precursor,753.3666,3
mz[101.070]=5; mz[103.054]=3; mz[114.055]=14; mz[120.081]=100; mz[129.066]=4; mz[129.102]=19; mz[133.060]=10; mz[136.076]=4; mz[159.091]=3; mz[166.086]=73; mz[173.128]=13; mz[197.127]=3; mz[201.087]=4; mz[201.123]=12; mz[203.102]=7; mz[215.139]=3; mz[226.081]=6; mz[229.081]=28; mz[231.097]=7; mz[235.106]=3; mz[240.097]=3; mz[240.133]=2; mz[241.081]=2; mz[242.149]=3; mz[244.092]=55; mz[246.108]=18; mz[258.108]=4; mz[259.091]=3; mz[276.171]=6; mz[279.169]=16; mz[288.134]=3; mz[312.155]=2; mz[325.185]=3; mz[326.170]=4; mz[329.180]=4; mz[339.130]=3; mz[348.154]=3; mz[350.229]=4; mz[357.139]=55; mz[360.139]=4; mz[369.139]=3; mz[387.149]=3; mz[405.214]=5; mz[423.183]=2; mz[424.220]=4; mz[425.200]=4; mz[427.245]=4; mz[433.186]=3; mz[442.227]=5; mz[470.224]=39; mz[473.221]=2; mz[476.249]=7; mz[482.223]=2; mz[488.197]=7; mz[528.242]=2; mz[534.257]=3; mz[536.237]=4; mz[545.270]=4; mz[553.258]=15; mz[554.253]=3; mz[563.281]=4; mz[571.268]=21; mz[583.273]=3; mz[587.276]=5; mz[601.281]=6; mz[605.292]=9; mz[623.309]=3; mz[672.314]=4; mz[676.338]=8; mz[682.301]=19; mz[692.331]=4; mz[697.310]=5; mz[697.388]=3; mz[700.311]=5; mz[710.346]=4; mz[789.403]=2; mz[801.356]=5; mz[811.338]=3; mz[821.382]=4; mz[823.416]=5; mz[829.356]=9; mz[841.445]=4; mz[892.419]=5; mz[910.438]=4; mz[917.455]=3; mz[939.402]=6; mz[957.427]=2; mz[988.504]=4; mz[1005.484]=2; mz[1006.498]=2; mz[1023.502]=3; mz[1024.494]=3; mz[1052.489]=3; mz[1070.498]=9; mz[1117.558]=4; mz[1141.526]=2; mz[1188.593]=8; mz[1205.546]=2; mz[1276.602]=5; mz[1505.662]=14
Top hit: (ac)-ADQLTEEQIAEFKEAFSLF
Conf.: 0.99
Also possible: none
Mods: acetylation on the N-terminus | Calculated mass: 2257.0790 Da | Mass error: -0.5 ppm | Explained intensity: 74% | Cleavages seen: 14 of 18 | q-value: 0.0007 | Stretches of unproven order: K13-S17
Fragment matches: imm Q 101.070 | b(1) 114.055 | imm F 120.081 | y(1) 166.086 | internal SL-CO 173.128 | internal LT-H2O 197.127 | a(2) 201.087 | internal SL 201.123 | internal TE-CO 203.102 | internal LT 215.139 | b(2) 229.081 | internal TE 231.097 | internal FS 235.106 | internal EQ-H2O 240.097 | internal EE-H2O 241.081 | internal QL 242.149 | internal DQ 244.092 | internal EQ 258.108 | internal EE 259.091 | internal FK 276.171 | y(2) 279.169 | internal KEA 329.180 | b(3)-H2O 339.130 | internal AEF 348.154 | b(3) 357.139 | internal TEE 360.139 | internal EEQ-H2O 369.139 | internal EEQ 387.149 | internal EFK 405.214 | a(4) 442.227 | b(4) 470.224 | internal LTEE 473.221 | internal AEFK 476.249 | internal TEEQ 488.197 | internal EFKE 534.257 | b(5)-H2O 553.258 | b(5)-NH3 554.253 | b(5) 571.268 | a(6) 672.314 | b(6)-H2O 682.301 | b(6) 700.311 | a(7) 801.356 | b(7)-H2O 811.338 | b(7) 829.356 | y(7) 841.445 | b(8)-H2O 939.402 | b(8) 957.427 | y(8) 988.504 | y(17)-H2O²⁺ 1006.498 | b(9)-H2O 1052.489 | b(9) 1070.498 | y(9) 1117.558 | b(10) 1141.526 | y(10) 1188.593

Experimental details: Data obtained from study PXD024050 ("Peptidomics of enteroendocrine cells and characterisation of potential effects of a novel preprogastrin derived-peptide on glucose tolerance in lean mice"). Sample origin: Mus musculus. There was no protease digestion in this experiment. The measurements were made on Q Exactive.